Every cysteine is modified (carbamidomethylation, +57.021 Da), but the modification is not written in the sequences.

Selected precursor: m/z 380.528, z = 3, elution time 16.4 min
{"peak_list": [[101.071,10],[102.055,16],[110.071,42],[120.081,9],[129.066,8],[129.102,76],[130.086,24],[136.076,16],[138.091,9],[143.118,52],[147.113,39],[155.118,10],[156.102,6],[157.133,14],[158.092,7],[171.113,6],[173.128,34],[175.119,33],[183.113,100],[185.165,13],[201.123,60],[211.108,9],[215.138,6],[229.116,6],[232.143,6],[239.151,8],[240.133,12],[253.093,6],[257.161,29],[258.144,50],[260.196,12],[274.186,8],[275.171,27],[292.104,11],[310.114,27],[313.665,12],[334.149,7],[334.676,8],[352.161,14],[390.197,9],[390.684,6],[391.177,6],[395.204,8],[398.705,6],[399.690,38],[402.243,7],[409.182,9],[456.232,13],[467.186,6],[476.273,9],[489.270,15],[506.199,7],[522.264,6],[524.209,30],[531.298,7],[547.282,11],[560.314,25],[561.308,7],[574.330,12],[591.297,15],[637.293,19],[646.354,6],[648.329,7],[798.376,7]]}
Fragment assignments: 101.07 [imm(Q)]; 102.06 [a1]; 110.07 [imm(H)]; 129.10 [y1-18]; 130.09 [y1-17]; 138.09 [y2^2]; 147.11 [y1]; 201.12 [a2]; 211.11 [b2-18]; 229.12 [b2]; 257.16 [y2-18]; 258.14 [y2-17]; 275.17 [y2]; 310.11 [int GDH]; 313.67 [y5^2]; 352.16 [int DHV]; 390.20 [y3]; 390.68 [y7-18^2]; 391.18 [y7-17^2]; 399.69 [y7^2]; 409.18 [int GDHV]; 456.23 [y8^2]; 467.19 [int DHVD]; 489.27 [y4]; 798.38 [y7]
Candidates, best first:
1. EVLGDHVDQK [99%]
Modified residues: none | Chemical formula: C48H78N14O18 | Theoretical neutral mass: 1138.5619 Da | Explained intensity: 49% | Backbone bonds with an ion: 7 of 9 | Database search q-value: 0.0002 | Observed mass: 1138.562 Da | Order not fixed by the main ion series: E1-V2, G4-D5

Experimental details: organism=Nicotiana benthamiana. Conditions of this sample: material: leaf GFP affinity capture eluate; extract: GFP-Trap pull-down, in-gel trypsin digest. For digestion, trypsin was used. The mass spectrometer used for acquisition was Q Exactive.